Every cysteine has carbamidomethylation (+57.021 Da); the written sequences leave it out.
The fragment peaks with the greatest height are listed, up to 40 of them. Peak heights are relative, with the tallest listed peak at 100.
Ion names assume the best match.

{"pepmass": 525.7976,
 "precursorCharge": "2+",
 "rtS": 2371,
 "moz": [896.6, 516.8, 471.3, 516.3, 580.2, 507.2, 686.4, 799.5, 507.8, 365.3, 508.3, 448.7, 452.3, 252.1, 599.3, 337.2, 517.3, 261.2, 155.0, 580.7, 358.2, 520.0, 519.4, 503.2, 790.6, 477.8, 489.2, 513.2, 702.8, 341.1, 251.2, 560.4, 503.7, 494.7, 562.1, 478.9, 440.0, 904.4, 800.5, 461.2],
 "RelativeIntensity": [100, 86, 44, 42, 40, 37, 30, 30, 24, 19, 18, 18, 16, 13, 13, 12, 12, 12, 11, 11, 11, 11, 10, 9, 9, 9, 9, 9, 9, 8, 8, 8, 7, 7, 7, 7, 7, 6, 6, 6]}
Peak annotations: 261.2 = y(2); 471.3 = y(4); 599.3 = y(5); 686.4 = y(6); 799.5 = y(7); 896.6 = y(8); 448.7 = y(8)++; 155.0 = b(2); 252.1 = b(3); 365.3 = b(4); 452.3 = b(5); 580.2 = b(6); 790.6 = b(8); 904.4 = b(9); 440.0 = y(8)-H2O++; 337.2 = a(4); 516.8 = parent-H2O++; 800.5 = y(7) isotope
Suggested sequence: GPPLSQPLNK (secure)
Modified residues: none
Calculated mass: 1049.5869 Da
Explained intensity: 63%
Backbone bonds with an ion: 7 of 9
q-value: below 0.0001
Source protein: Uncharacterized protein (AB1Y20_009978, A0AB34K7L1)
Residues: 265-274
Protein's organism: Prymnesium parvum

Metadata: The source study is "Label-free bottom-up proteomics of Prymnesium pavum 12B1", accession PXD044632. The biological material was derived from Prymnesium parvum. Sample details: strain: 12B1; material: lyophilized cell pellet; extract: tryptic peptides (urea/SDS lysate). Proteins were subjected to digestion with trypsin. The fragmentation method was CID, and the measurements were made on Orbitrap Fusion. Fragment tolerance: 0.5 m/z.